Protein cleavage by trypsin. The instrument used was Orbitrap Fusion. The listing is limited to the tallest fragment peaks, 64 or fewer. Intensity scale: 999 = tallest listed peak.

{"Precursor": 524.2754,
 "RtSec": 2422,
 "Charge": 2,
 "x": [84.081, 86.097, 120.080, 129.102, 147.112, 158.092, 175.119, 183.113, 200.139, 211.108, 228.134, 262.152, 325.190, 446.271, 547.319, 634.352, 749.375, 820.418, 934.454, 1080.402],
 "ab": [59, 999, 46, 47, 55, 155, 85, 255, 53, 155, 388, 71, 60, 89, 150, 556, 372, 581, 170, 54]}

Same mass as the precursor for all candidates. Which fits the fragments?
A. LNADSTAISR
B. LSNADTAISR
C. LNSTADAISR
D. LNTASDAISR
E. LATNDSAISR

Option A. Matched ions (b and y): 9 for A, 5 for B, 6 for C, 6 for D and 4 for E.

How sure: almost certain
Peak annotations: 86.097 = immonium L/I; 158.092 = y1-NH3; 175.119 = y1; 200.139 = a2; 211.108 = b2-NH3; 228.134 = b2; 262.152 = y2; 446.271 = y4; 547.319 = y5; 634.352 = y6; 749.375 = y7; 820.418 = y8; 934.454 = y9